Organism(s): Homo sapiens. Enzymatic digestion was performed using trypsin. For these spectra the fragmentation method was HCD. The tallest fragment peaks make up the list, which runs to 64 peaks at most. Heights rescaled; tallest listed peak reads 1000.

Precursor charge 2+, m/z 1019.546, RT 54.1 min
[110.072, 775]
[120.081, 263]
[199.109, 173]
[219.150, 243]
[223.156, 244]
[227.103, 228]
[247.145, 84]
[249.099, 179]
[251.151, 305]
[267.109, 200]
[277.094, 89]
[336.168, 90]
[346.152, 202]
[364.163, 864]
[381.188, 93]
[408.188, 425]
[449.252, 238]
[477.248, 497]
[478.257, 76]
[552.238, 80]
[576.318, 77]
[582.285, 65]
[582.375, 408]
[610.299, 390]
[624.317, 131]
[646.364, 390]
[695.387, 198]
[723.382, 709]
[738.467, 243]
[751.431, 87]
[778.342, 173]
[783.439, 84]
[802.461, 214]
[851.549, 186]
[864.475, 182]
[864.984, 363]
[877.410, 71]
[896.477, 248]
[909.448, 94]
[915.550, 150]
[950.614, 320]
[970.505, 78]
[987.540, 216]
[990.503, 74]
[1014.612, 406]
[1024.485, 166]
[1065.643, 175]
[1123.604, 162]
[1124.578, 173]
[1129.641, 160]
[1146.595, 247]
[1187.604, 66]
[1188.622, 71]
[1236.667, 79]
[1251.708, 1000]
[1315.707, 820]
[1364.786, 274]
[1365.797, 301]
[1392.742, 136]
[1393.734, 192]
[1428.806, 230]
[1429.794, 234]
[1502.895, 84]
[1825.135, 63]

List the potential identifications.
1. VFPEHIGEDVLRPAM(+15.99)LAK [0.99]

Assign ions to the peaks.
110.072 = Imm-H, 120.081 = Imm-F, 219.150 = a2, 247.145 = b2, 346.152 = int(PEH-H2O), 364.163 = int(PEH), 477.248 = int(PEHI), 610.299 = b5, 646.364 = y6, 695.387 = a6, 723.382 = b6, 738.467 = y7-CH4SO, 751.431 = y14-CH4SO(2+), 783.439 = y14(2+), 802.461 = y7, 851.549 = y8-CH4SO, 864.475 = y16-CH4SO(2+), 864.984 = y16-CH4SO(2+) iso1, 896.477 = y16(2+), 909.448 = b8, 915.550 = y8, 950.614 = y9-CH4SO, 987.540 = prec-CH4SO(2+), 1014.612 = y9, 1024.485 = b9, 1065.643 = y10-CH4SO, 1129.641 = y10, 1251.708 = y12-CH4SO, 1315.707 = y12, 1364.786 = y13-CH4SO, 1365.797 = y13-CH4SO iso1, 1392.742 = b12, 1393.734 = b12 iso1, 1428.806 = y13